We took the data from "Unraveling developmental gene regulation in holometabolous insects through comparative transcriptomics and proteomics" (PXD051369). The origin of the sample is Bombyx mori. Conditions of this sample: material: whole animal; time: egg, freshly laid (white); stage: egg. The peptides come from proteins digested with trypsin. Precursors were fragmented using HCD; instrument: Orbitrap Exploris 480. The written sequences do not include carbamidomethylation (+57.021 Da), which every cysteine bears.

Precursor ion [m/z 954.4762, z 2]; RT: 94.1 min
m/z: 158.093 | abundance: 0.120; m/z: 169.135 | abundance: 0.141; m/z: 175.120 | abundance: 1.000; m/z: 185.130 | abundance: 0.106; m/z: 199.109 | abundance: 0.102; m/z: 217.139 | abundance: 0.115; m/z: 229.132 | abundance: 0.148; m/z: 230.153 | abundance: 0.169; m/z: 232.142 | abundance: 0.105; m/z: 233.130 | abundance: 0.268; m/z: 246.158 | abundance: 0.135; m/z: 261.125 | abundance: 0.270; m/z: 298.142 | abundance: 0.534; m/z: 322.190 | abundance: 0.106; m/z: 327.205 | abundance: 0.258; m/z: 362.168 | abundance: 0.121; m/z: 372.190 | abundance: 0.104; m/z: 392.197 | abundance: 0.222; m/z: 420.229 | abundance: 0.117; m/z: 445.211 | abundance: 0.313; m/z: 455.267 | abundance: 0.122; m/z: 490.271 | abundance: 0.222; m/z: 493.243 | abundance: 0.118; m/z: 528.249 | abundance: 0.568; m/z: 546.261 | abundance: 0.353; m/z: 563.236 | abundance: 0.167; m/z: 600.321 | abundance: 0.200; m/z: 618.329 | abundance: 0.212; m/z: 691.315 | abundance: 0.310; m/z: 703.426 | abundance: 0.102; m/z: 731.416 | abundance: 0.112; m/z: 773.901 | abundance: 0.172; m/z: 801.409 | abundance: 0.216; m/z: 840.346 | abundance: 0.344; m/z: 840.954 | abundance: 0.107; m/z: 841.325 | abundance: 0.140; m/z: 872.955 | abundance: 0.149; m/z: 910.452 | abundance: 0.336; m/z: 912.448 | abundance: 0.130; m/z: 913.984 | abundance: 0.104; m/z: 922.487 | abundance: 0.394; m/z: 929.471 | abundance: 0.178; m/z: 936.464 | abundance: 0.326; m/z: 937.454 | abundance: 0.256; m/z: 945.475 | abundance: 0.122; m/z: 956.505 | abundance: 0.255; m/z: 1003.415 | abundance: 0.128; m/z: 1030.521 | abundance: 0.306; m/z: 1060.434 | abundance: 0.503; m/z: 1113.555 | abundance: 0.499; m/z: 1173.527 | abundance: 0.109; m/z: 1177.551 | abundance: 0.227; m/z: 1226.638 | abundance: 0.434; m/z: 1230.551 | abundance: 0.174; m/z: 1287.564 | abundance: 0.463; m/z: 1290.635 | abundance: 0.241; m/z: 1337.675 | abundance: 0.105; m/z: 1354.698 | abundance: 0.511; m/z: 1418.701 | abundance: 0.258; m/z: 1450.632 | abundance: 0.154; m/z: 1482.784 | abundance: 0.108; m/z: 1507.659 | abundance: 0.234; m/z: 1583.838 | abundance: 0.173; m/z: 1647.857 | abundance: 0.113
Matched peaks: 175.120 = y1 +R; 246.158 = y2 +A; 801.409 = y6; 929.471 = y7 +Q; 1030.521 = y8 +T; 1177.551 = y9 +M[Oxidation]; 1290.635 = y10 +I; 1418.701 = y11 +Q; 773.901 = y12(2+) +K; 1647.857 = y13 +T; 872.955 = y14(2+) +P; 261.125 = b2 +YP; 490.271 = b4 +TK; 618.329 = b5 +Q; 731.416 = b6 +I; 158.093 = y1-NH3; 229.132 = y2-NH3; 912.448 = y7-NH3; 1113.555 = y9-CH4SO; 1226.638 = y10-CH4SO; 1354.698 = y11-CH4SO; 1583.838 = y13-CH4SO; 840.954 = y14-CH4SO(2+); 600.321 = b5-H2O; 233.130 = a2; 922.487 = precursor-CH4SO(2+); 945.475 = precursor-H2O(2+); 327.205 = internal PTK; 455.267 = internal PTKQ
Suggested sequence: YPTKQIM[Oxidation]TQFFNFAR [0.90]
Modified residues: oxidation on M7 | Chemical formula: C89H130N22O23S | Monoisotopic mass: 1906.9400 Da | Mass error: -1.1 ppm | Backbone bonds with an ion: 11 of 14 | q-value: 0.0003